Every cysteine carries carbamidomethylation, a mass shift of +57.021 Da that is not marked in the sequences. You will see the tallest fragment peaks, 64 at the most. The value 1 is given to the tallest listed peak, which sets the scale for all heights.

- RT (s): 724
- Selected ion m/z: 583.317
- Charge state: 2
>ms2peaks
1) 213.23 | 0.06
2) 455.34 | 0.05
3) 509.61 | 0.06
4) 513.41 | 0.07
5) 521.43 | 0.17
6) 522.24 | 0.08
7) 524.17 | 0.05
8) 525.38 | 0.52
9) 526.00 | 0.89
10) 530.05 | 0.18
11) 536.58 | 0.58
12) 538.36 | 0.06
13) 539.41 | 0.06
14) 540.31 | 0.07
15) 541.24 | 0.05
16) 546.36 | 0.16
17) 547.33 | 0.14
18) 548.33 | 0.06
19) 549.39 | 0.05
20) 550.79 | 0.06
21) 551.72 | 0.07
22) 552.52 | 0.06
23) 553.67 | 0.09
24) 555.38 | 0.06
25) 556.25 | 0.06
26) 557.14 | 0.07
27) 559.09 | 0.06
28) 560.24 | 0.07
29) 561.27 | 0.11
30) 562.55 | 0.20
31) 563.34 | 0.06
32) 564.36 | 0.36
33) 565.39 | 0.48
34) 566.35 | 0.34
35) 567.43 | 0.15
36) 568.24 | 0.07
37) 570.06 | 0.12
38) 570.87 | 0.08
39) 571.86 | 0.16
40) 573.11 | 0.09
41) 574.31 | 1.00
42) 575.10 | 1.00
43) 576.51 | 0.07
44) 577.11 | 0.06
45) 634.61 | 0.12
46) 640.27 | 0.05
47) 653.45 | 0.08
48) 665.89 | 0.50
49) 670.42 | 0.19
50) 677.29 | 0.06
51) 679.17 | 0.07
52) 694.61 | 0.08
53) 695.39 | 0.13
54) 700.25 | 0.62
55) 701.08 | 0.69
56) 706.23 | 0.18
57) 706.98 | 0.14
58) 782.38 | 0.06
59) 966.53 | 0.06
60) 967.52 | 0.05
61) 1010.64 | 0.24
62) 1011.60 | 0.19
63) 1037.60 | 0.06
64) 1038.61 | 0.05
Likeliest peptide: KAALEAQNALH (strong, 95%)
Monoisotopic mass: 1164.6251 Da; Intensity explained: 16%; Cleavages seen: 5 of 10; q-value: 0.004; Specificity: one end was not made by the enzyme
Fragment matches: b5 at 513.41; prec-H2O++ at 574.31; y6 at 653.45; b7-NH3 at 695.39; y7 at 782.38; y9 at 966.53; b10 at 1010.64; b10 M+1 at 1011.60; y10 at 1037.60

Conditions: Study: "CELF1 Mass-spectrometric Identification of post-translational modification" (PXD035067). Sample: Homo sapiens. Sample conditions: strain: MCF-10A; material: cells, GFP-CELF1 immunoprecipitate gel band; genotype: overexpression of GFP-tagged wild-type CELF1; extract: trypsin digest. The proteins underwent trypsin digestion. Fragmentation: CID; instrument: Orbitrap Fusion Lumos. Fragments were measured at unit resolution, so match them within 0.5 m/z.